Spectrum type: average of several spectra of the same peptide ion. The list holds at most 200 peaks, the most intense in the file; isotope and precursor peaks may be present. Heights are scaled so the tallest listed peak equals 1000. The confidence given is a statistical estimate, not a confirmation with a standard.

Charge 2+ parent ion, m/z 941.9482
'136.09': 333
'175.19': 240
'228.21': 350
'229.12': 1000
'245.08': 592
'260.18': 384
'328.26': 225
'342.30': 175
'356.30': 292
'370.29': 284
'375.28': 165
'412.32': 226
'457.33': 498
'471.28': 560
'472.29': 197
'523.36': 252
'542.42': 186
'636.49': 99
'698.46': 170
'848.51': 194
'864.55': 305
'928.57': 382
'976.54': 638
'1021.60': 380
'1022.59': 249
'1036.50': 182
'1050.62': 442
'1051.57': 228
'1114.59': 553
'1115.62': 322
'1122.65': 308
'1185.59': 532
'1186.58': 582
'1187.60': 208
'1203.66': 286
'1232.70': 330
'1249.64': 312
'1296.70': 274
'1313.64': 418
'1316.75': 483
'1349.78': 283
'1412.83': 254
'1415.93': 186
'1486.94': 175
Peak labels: 260.18 is y2 +IK, 375.28 is y3 +D, 928.57 is y7, 1114.59 is y8 +W, 1185.59 is y9 +A, 1313.64 is y10 +Q, 1412.83 is y11 +V, 229.12 is b2 +ID, 471.28 is b4 +EI, 698.46 is b6 +VQ, 1296.70 is y10-NH3, 542.42 is a5, 136.09 is Imm-Y, 472.29 is b4 isotope, 1115.62 is y8 isotope
Rank 1: IDEIVQAWNEM[Oxidation]YDIK
Estimated probability: 98%
Lower-ranked matches: none
PTMs: oxidation on M11; Chemical formula: C84H127N19O28S; Calculated monoisotopic mass: 1881.8819 Da; Intensity explained: 39%; Order taken from the database: I1-D2, E3-I4, N9-Y12, I14-K15

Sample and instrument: Sample species: Zea mays. MS/MS fragmentation: HCD. The fragment scans are low resolution (about ±0.5 m/z).